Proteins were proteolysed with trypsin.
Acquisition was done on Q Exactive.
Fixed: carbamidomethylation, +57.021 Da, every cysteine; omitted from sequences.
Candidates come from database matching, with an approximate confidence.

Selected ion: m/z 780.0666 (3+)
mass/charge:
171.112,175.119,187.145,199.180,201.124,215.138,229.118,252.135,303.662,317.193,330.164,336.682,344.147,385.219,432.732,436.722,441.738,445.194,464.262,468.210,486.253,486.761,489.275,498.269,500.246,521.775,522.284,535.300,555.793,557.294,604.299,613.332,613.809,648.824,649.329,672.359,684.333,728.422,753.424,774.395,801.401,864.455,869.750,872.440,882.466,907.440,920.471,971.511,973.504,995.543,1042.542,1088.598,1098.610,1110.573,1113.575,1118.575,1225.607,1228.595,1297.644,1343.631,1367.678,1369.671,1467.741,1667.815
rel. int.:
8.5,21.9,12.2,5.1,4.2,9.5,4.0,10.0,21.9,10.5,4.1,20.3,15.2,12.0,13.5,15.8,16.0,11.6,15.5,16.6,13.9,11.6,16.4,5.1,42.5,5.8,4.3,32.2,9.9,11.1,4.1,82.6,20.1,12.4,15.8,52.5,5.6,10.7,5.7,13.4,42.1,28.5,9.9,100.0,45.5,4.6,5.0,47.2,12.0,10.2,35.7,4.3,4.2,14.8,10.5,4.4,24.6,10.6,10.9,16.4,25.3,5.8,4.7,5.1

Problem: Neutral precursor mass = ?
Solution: 2337.178 Da, which is the difference m/z − 1.00728 multiplied by 3.

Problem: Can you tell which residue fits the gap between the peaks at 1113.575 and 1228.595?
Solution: The interval measures 115.020 and matches aspartate (D), residue mass 115.027.

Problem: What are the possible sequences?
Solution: RLDDLPATLDDAAVAEHAFAAR (firm)

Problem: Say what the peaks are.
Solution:
171.112: int(AV)
175.119: y1
187.145: int(TL-28)
201.124: int(LD-28)
215.138: int(TL)
229.118: int(LD)
317.193: y3
330.164: int(TLD)
336.682: y6^2
344.147: int(LDD)
385.219: b3
432.732: b8-18^2
436.722: y8^2
441.738: b8^2
445.194: int(TLDD)
464.262: y4
486.253: y9^2
489.275: b9-18^2
500.246: b4
521.775: y10^2
535.300: y5
555.793: b10^2
557.294: y11^2
604.299: b11-18^2
613.332: b5
648.824: b12^2
649.329: b12^2+i
672.359: y6
774.395: precursor-17^3
801.401: y7
864.455: b8-18
872.440: y8
882.466: b8
971.511: y9
995.543: b9
1042.542: y10
1110.573: b10
1113.575: y11
1225.607: b11
1228.595: y12
1343.631: y13
1367.678: b13

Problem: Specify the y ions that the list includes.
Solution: y1, y3, y4, y5, y6, y7, y8, y9, y10, y11, y12 and y13.

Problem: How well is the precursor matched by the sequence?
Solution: The error is +2.8 ppm, given a calculated m/z of 780.0644.

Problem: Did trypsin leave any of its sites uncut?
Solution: It contains 1, located after R1.